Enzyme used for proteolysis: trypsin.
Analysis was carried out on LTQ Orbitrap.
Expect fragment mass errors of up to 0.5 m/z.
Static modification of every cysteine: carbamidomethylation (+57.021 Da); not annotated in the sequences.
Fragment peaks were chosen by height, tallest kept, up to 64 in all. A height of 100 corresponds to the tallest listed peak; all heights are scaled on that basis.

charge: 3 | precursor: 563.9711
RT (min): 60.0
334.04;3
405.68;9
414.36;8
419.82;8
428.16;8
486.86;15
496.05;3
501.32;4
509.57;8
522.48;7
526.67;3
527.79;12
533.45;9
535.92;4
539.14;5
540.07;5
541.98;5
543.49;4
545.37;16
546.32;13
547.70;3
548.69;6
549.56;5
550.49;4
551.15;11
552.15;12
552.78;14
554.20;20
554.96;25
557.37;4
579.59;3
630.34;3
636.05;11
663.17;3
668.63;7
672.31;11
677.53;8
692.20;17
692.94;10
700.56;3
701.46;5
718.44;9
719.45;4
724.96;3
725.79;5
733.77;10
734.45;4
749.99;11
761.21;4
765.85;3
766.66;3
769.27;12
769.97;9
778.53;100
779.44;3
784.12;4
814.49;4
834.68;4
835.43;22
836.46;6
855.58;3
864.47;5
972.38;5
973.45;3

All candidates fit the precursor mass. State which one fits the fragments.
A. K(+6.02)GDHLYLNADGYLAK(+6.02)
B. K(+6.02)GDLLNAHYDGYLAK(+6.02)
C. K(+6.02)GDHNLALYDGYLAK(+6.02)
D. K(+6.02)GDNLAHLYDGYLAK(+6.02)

K(+6.02)GDLLNAHYDGYLAK(+6.02), option B. Compare the matched b and y ions: 9 for A, 20 for B, 12 for C and 13 for D.

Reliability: 0.99
Peak annotations: 428.16 is b8^2 | 486.86 is y8^2 | 522.48 is y9^2 | 533.45 is b5 | 557.37 is y5 | 636.05 is y11^2 | 672.31 is y6 | 677.53 is b12^2 | 692.20 is y12^2 | 718.44 is b7 | 719.45 is b7+i | 733.77 is b13^2 | 749.99 is y13^2 | 769.27 is b14^2 or y14-H2O^2 | 778.53 is y14^2 | 835.43 is y7 | 836.46 is y7+i | 855.58 is b8 | 972.38 is y8 | 973.45 is y8+i